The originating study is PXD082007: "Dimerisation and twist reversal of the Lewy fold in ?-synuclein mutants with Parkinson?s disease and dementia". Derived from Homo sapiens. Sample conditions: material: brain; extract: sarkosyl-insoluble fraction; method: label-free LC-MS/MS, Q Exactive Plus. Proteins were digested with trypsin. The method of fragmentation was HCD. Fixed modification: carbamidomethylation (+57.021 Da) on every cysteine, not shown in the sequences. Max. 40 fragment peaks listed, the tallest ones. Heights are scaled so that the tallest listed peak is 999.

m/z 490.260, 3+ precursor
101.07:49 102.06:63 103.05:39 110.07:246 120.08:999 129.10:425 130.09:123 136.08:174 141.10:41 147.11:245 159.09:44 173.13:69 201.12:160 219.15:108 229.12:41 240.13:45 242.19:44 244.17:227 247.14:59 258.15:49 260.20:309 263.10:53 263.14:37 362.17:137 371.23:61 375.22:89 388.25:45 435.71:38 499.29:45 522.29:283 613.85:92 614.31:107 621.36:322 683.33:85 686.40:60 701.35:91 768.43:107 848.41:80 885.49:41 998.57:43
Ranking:
1) KELQDSFVFDIK	99%
PTMs: none
Formula: C68H105N15O21
Monoisotopic mass: 1467.7609 Da
Matched intensity: 78%
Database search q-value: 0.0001
Organism: Homo sapiens
Observed mass: 1467.758 Da
Peak identities:
101.07 49 imm(Q)
102.06 63 imm(E)
103.05 39 none
110.07 246 none
120.08 999 imm(F)
129.10 425 y1-H2O
130.09 123 y1-NH3
136.08 174 none
141.10 41 none
147.11 245 y1
159.09 44 none
173.13 69 none
201.12 160 internal DI-CO
219.15 108 internal FV-CO
229.12 41 internal DI
240.13 45 b2-H2O
242.19 44 y2-H2O
244.17 227 none
247.14 59 internal FV
258.15 49 b2
260.20 309 y2
263.10 53 internal FD
263.14 37 none
362.17 137 internal VFD
371.23 61 b3
375.22 89 y3
388.25 45 none
435.71 38 none
499.29 45 b4
522.29 283 y4
613.85 92 none
614.31 107 b5
621.36 322 y5
683.33 85 b6-H2O
686.40 60 none
701.35 91 b6
768.43 107 y6
848.41 80 b7
885.49 41 none
998.57 43 none